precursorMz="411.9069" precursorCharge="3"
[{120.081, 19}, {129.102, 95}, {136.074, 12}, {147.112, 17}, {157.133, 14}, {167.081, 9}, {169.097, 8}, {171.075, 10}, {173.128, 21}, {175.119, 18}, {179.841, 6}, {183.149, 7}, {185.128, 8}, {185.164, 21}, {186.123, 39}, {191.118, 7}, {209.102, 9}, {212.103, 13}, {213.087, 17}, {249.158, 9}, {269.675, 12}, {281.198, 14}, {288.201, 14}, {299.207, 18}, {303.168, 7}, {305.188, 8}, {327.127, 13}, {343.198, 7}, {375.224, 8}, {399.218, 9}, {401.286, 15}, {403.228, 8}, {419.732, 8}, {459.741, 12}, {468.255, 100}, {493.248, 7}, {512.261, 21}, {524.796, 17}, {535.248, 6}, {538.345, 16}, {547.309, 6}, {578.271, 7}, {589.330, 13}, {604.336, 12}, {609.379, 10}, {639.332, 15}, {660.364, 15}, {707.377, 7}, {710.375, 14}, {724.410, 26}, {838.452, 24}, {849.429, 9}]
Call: GKLPNDAHLLR
Confidence in the match: 0.99
Formula: C54H92N18O15
Monoisotopic mass: 1232.6990 Da
Matched intensity: 47%
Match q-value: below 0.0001
Taxon: Caenorhabditis elegans
Neutral mass: 1232.699 Da
Residues whose order the peaks leave open: G1-K2
Ions assigned:
[{120.081, 19} "n/a", {129.102, 95} "n/a", {136.074, 12} "n/a", {147.112, 17} "n/a", {157.133, 14} "n/a", {167.081, 9} "n/a", {169.097, 8} "b2-NH3", {171.075, 10} "n/a", {173.128, 21} "n/a", {175.119, 18} "y1", {179.841, 6} "n/a", {183.149, 7} "n/a", {185.128, 8} "n/a", {185.164, 21} "n/a", {186.123, 39} "b2", {191.118, 7} "n/a", {209.102, 9} "internal AH", {212.103, 13} "internal PN", {213.087, 17} "n/a", {249.158, 9} "n/a", {269.675, 12} "y4++", {281.198, 14} "b3-H2O", {288.201, 14} "y2", {299.207, 18} "b3", {303.168, 7} "n/a", {305.188, 8} "n/a", {327.127, 13} "internal PND", {343.198, 7} "n/a", {375.224, 8} "n/a", {399.218, 9} "n/a", {401.286, 15} "y3", {403.228, 8} "n/a", {419.732, 8} "y7++", {459.741, 12} "y8-NH3++", {468.255, 100} "y8++", {493.248, 7} "n/a", {512.261, 21} "n/a", {524.796, 17} "y9++", {535.248, 6} "n/a", {538.345, 16} "y4", {547.309, 6} "n/a", {578.271, 7} "n/a", {589.330, 13} "n/a", {604.336, 12} "n/a", {609.379, 10} "y5", {639.332, 15} "n/a", {660.364, 15} "n/a", {707.377, 7} "y6-NH3", {710.375, 14} "n/a", {724.410, 26} "y6", {838.452, 24} "y7", {849.429, 9} "n/a"]

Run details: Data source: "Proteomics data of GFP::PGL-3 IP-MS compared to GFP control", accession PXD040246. The sample derives from Caenorhabditis elegans. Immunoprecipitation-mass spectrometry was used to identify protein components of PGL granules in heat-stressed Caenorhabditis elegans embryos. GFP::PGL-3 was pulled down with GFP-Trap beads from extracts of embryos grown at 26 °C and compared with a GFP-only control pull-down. Embryo extracts incubated with GFP-Trap beads, washed, boiled in SDS buffer, SDS-PAGE and in-gel digestion; nanoLC (C18, 73-min gradient) on Orbitrap Exploris 480 with FAIMS Pro (CV -45/-65), DDA, label-free quantification. Experimental condition: material: embryos; treatment: heat stress (26 °C); extract: GFP-Trap immunoprecipitation. The proteins had been digested by trypsin. MS instrument: Orbitrap Exploris 480 | fragmentation: HCD.